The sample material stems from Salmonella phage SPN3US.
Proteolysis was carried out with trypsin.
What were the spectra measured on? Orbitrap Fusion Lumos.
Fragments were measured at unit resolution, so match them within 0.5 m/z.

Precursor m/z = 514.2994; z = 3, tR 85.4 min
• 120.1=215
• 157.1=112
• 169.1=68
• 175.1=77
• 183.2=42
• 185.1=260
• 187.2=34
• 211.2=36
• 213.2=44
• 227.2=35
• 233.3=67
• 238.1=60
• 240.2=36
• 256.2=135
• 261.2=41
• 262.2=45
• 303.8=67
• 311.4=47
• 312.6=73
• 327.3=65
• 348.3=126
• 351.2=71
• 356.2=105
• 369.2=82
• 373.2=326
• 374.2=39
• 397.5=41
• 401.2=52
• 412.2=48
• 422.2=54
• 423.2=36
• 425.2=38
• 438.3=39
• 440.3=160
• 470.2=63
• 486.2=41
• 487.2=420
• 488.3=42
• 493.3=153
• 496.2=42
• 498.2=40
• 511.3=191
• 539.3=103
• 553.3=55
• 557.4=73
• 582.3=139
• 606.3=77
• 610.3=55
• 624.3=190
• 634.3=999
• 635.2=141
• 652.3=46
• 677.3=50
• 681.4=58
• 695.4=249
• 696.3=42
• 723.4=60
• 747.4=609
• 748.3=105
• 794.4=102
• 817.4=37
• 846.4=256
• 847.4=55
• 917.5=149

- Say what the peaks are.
  120.1,imm. F
157.1,a2 or y1-H2O
175.1,y1
185.1,b2
238.1,b3-H2O
256.2,b3
348.3,b8 2+
356.2,y3-NH3
373.2,y3
470.2,y4-NH3
487.2,y4
488.3,y4 13C
493.3,b6-H2O
511.3,b6
606.3,b7-H2O
624.3,b7
634.3,y5
635.2,y5 13C
677.3,b8-H2O
695.4,b8
696.3,b8 13C
747.4,y6
748.3,y6 13C
794.4,b9
846.4,y7
847.4,y7 13C
917.5,y8

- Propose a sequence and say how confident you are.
  IAAPASLAVLFNPTR (firm)